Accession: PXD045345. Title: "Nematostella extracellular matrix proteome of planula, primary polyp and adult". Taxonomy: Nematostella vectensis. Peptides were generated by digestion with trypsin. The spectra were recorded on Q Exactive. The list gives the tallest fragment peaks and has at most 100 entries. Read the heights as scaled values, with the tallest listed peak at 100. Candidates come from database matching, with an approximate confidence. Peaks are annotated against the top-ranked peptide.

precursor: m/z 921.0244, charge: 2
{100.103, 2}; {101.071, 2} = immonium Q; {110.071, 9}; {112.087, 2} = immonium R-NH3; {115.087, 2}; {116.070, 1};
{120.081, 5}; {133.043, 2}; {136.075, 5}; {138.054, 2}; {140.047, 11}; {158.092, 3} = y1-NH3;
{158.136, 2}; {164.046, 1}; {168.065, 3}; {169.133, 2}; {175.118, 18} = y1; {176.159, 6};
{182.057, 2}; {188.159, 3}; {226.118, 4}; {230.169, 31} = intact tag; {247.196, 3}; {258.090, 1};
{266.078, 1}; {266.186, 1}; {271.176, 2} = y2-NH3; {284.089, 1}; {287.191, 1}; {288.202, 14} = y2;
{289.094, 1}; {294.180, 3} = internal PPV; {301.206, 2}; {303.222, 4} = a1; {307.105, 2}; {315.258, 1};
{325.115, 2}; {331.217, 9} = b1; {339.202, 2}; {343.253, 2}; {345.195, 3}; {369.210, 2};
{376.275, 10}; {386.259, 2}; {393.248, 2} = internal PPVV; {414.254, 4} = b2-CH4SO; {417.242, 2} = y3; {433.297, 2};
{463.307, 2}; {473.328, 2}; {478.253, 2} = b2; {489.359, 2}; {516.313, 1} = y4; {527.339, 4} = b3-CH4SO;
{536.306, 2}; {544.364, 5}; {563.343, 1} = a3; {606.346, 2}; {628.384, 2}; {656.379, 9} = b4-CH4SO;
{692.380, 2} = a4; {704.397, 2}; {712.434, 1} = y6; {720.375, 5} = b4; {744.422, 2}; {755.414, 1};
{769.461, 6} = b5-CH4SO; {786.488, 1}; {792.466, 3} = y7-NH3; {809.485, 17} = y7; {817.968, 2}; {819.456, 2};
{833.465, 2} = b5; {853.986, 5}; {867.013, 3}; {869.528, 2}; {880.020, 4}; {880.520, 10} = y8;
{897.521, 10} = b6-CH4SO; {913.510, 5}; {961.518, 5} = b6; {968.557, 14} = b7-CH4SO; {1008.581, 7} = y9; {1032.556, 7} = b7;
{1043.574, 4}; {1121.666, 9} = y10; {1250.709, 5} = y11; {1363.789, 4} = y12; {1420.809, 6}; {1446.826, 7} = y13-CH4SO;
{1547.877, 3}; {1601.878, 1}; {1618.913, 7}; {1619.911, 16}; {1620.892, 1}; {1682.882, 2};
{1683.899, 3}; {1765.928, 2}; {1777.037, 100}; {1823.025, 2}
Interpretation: (tmt)-TM(ox)LELQAPPVVELR (prob. 99%)
Monoisotopic mass: 1840.0331 Da
Bond coverage: 12 of 13
Species: Nematostella vectensis